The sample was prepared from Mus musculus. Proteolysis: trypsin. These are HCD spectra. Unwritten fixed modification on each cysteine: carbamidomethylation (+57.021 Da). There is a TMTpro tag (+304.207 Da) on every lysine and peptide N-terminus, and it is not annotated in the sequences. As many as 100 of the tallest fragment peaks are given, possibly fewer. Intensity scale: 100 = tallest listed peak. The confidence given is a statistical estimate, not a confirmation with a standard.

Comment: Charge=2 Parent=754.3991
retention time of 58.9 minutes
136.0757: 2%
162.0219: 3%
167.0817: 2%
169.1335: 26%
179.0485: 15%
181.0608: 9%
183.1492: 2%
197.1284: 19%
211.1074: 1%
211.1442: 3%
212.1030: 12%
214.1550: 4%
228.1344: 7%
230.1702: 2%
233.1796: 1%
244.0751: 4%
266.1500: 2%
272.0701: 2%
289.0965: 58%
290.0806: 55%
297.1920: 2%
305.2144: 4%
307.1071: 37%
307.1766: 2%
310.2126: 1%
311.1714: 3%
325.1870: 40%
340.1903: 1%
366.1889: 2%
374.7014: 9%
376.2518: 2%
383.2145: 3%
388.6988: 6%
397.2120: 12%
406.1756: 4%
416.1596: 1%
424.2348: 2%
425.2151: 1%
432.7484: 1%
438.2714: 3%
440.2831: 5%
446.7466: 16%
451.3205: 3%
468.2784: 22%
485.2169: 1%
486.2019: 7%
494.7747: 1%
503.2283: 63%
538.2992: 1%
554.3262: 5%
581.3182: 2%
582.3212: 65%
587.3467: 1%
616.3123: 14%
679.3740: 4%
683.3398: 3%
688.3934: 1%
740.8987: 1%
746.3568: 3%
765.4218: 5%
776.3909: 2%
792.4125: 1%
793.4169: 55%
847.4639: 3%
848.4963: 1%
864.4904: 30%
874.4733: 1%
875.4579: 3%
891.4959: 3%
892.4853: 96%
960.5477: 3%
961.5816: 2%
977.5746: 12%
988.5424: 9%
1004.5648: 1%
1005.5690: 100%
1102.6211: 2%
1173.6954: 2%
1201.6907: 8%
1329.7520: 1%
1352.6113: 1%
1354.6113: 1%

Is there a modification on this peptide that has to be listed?
None.

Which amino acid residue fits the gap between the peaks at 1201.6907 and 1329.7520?
Gap: 128.0613 | Match: glutamine (Q) | Residue mass: 128.0586

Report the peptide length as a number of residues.
Residues: 10.

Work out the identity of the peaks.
{"179.0485": "y1 +C", "307.1071": "y2 +Q", "406.1756": "y3 +V", "503.2283": "y4 +P", "616.3123": "y5 +L", "468.2784": "b1 +Y", "582.3212": "b2 +N", "679.3740": "b3 +P", "793.4169": "b4 +N", "892.4853": "b5 +V", "1005.5690": "b6 +L", "1102.6211": "b7 +P", "1201.6907": "b8 +V", "1329.7520": "b9 +Q", "289.0965": "y2-H2O", "290.0806": "y2-NH3", "485.2169": "y4-H2O", "486.2019": "y4-NH3", "776.3909": "b4-NH3", "874.4733": "b5-H2O", "875.4579": "b5-NH3", "988.5424": "b6-NH3", "440.2831": "a1", "554.3262": "a2", "765.4218": "a4", "864.4904": "a5", "977.5746": "a6", "1173.6954": "a8", "169.1335": "internal-PV-CO", "183.1492": "internal-LP-CO", "197.1284": "internal-PV", "211.1442": "internal-LP", "212.1030": "internal-NP", "228.1344": "internal-VQ", "310.2126": "internal-VLP", "311.1714": "internal-PNV", "325.1870": "internal-PVQ", "425.2151": "internal-NPNV", "438.2714": "internal-LPVQ", "136.0757": "imm Y", "305.2144": "intact tag"}

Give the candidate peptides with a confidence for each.
YNPNVLPVQC (prob. 0.99)